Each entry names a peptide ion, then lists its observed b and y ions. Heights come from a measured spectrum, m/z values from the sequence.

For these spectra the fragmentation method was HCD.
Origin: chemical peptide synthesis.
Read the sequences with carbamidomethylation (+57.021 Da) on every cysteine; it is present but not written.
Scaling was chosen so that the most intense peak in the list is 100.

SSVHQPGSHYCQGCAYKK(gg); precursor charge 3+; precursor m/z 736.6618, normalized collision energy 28
-----
261.1557;25 (y1)
389.2507;9 (y2)
411.1987;21 (b4)
459.2148;14 (b9^2+)
539.2573;34 (b5)
540.7465;7 (b10^2+)
552.3140;4 (y3)
620.7618;13 (b11^2+)
623.3511;6 (y4)
646.2816;11 (y9^2+)
684.7911;10 (b12^2+)
713.3019;6 (b13^2+)
786.8378;4 (y12^2+)
793.3172;7 (b14^2+)
828.8358;7 (b15^2+)
835.3641;100 (y13^2+)
840.4033;15 (y6)
899.3934;8 (y14^2+)
910.3674;10 (b16^2+)
917.4224;7 (b9)
967.9229;21 (y15^2+)
974.4149;5 (b17^2+)
1128.4924;11 (y8)
1291.5558;6 (y9)
-----

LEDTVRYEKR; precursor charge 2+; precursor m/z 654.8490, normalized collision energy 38
-----
175.1190;100 (y1)
243.1339;13 (b2)
303.2139;97 (y2)
358.1609;8 (b3)
425.7483;5 (y6^2+)
432.2565;4 (y3)
459.2086;4 (b4)
476.2722;69 (y7^2+)
533.7856;32 (y8^2+)
595.3198;20 (y4)
598.3069;7 (y9^2+)
714.3781;10 (b6)
877.4414;5 (b7)
1006.4840;43 (b8)
1134.5790;35 (b9)
-----

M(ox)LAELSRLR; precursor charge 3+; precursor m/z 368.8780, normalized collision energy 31
-----
175.1190;24 (y1)
261.1267;2 (b2)
266.1717;9 (y4^2+)
288.2030;6 (y2)
322.7137;27 (y5^2+)
387.2350;21 (y6^2+)
422.7536;100 (y7^2+)
479.2956;32 (y8^2+)
531.3362;3 (y4)
644.4202;2 (y5)
-----

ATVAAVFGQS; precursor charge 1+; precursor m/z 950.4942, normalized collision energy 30
-----
173.0921;5 (b2)
234.1084;12 (y2)
272.1605;19 (b3)
291.1299;10 (y3)
343.1976;57 (b4)
414.2347;100 (b5)
438.1983;21 (y4)
513.3031;40 (b6)
537.2667;8 (y5)
608.3038;5 (y6)
660.3715;6 (b7)
717.3930;4 (b8)
-----

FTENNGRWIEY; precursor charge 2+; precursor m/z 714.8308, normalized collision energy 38
-----
182.0812;100 (y1)
249.1234;31 (b2)
766.3882;8 (y5)
819.3744;62 (b7)
823.4097;31 (y6)
937.4526;35 (y7)
1005.4537;26 (b8)
1051.4956;64 (y8)
1118.5377;15 (b9)
1180.5382;53 (y9)
1281.5858;29 (y10)
-----

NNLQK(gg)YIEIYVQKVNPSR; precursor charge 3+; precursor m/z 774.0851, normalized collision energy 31
-----
175.1190;22 (y1)
229.0931;80 (b2)
342.1772;38 (b3)
359.2037;40 (y3)
470.2358;12 (b4)
473.2467;45 (y4)
545.8038;38 (y9^2+)
572.3151;67 (y5)
602.3458;31 (y10^2+)
666.8671;21 (y11^2+)
700.4100;44 (y6)
723.4092;43 (y12^2+)
804.9409;100 (y13^2+)
828.4686;75 (y7)
875.4370;14 (b6)
926.0098;55 (y14^2+)
927.5370;44 (y8)
981.5258;46 (b15^2+)
990.0391;34 (y15^2+)
1046.5811;41 (y16^2+)
1090.6003;40 (y9)
-----

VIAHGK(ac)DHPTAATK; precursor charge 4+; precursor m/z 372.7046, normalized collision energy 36
-----
147.1128;100 (y1)
213.1598;7 (b2)
248.1605;73 (y2)
294.6712;48 (y6^2+)
319.1976;36 (y3)
363.2007;6 (y7^2+)
390.2347;41 (y4)
402.2072;26 (y11^3+)
420.7141;20 (y8^2+)
491.2824;67 (y5)
534.2776;32 (y10^2+)
588.3351;97 (y6)
602.8071;16 (y11^2+)
725.3940;6 (y7)
840.4210;11 (y8)
1067.5480;12 (y10)
-----

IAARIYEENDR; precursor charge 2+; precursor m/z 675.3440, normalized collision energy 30
-----
175.1190;100 (y1)
185.1284;15 (b2)
256.1656;2 (b3)
290.1459;2 (y2)
404.1888;26 (y3)
412.2667;18 (b4)
525.3508;9 (b5)
533.2314;29 (y4)
583.2834;10 (y9^2+)
588.2882;3 (b10^2+)
618.8020;3 (y10^2+)
662.2740;13 (y5)
688.4141;13 (b6)
817.4567;35 (b7)
825.3373;33 (y6)
938.4214;39 (y7)
946.4993;31 (b8)
1060.5422;11 (b9)
1175.5691;85 (b10)
-----

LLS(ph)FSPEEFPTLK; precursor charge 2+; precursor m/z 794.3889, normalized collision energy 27
-----
147.1128;7 (y1)
227.1754;17 (b2)
260.1969;2 (y2)
361.2445;2 (y3)
394.1738;14 (b3)
458.2973;26 (y4)
480.7555;5 (y8^2+)
524.2715;9 (y9^2+)
605.3657;15 (y5)
628.2742;5 (b5)
681.3049;3 (y11^2+)
734.4083;4 (y6)
737.8469;3 (y12^2+)
863.4509;4 (y7)
960.5037;100 (y8)
1047.5356;51 (y9)
1194.6041;13 (y10)
1361.6024;19 (y11)
-----

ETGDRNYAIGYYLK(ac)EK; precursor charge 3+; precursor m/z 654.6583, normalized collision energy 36
-----
147.1128;9 (y1)
231.0975;4 (b2)
276.1554;21 (y2)
361.7078;2 (y5^2+)
418.6803;4 (b7^2+)
446.2609;100 (y3)
454.1989;4 (b8^2+)
559.2471;6 (b5)
559.3450;69 (y4)
673.2900;17 (b6)
722.4083;61 (y5)
780.4145;3 (y12^2+)
836.3533;24 (b7)
866.4387;3 (y14^2+)
885.4716;19 (y6)
907.3904;67 (b8)
942.4931;69 (y7)
1020.4745;5 (b9)
1055.5771;14 (y8)
1077.4960;16 (b10)
1126.6143;2 (y9)
1240.5593;3 (b11)
-----

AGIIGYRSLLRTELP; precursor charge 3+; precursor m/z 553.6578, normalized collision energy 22
-----
116.0706;36 (y1)
129.0659;2 (b2)
229.1547;2 (y2)
242.1499;25 (b3)
355.2340;9 (b4)
412.2554;2 (b5)
542.8273;1 (y9^2+)
615.3461;1 (y5)
624.3589;9 (y10^2+)
652.8697;96 (y11^2+)
709.4117;100 (y12^2+)
715.9094;18 (b13^2+)
728.4301;4 (y6)
765.9537;10 (y13^2+)
772.4514;89 (b14^2+)
794.4645;15 (y14^2+)
-----

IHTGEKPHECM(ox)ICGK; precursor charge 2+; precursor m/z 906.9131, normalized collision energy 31
-----
204.1343;13 (y2)
251.1503;100 (b2)
352.1979;31 (b3)
364.1649;53 (y3)
477.2490;13 (y4)
538.2620;29 (b5)
666.3569;27 (b6)
668.7923;13 (b11^2+)
725.3343;12 (b12^2+)
781.8416;54 (y13^2+)
784.3150;17 (y6)
805.3496;8 (b13^2+)
850.3711;38 (y14^2+)
900.4686;12 (b8)
913.3576;15 (y7)
1029.5112;18 (b9)
1147.4692;64 (y9)
1275.5642;17 (y10)
1562.6760;19 (y13)
-----

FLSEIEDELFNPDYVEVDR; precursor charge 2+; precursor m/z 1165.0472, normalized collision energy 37
-----
175.1190;86 (y1)
261.1598;51 (b2)
348.1918;17 (b3)
389.2143;19 (y3)
477.2344;18 (b4)
518.2569;20 (y4)
617.3253;12 (y5)
780.3887;94 (y6)
992.4683;100 (y8)
1106.5112;44 (y9)
1253.5797;44 (y10)
1366.6637;24 (y11)
1495.7063;16 (y12)
1610.7333;11 (y13)
1739.7759;12 (y14)
-----